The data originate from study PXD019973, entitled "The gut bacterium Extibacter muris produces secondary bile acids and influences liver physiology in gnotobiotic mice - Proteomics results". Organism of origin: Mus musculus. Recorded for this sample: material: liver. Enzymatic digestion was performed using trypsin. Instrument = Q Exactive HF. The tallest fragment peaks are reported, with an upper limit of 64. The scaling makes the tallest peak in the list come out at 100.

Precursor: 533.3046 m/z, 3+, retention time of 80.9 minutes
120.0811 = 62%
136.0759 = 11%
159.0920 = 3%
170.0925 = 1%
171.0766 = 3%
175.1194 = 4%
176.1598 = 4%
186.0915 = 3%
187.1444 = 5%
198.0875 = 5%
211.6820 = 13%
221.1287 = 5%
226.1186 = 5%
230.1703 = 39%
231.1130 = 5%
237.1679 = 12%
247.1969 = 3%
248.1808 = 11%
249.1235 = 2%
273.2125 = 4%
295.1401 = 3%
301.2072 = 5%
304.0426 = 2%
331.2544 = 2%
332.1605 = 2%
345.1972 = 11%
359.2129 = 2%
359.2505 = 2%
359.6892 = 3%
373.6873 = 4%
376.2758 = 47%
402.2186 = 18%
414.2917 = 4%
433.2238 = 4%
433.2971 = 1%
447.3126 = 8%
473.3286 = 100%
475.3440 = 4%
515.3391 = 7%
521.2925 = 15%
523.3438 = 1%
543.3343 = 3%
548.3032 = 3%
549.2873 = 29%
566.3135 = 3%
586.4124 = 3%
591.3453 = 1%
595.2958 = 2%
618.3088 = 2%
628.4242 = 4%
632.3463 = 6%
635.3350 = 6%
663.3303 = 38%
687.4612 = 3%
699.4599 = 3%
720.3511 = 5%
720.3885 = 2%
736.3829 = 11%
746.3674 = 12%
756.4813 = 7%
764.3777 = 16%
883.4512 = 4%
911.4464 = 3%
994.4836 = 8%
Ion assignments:
y1 +K(tmt): 376.2758
y2 +P: 473.3286
y2^2: 237.1679
y3 +I: 586.4124
y4 +T: 687.4612
b1 +(tmt)-D: 345.1972
b2 +G: 402.2186
b3 +F: 549.2873
b4 +N: 663.3303
b5 +T: 764.3777
b6 +F: 911.4464
y1-NH3: 359.2505
b5-H2O: 746.3674
b7-H2O: 994.4836
a3: 521.2925
a4: 635.3350
a5: 736.3829
a6: 883.4512
TF-CO internal: 221.1287
TF-H2O internal: 231.1130
TF internal: 249.1235
Imm-F: 120.0811
whole tag: 230.1703
Best hit: (tmt)-DGFNTFTIPK(tmt)
Assignment confidence: 99%
Modified residues: a TMT 6/10/11-plex tag on the N-terminus and a TMT 6/10/11-plex tag on K10
Formula: C69[13C]8H118N14[15N]2O20
Precursor error: +0.1 ppm
Matched intensity: 73%
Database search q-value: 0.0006
Observed mass: 1596.892 Da
Specificity: one end was not made by the enzyme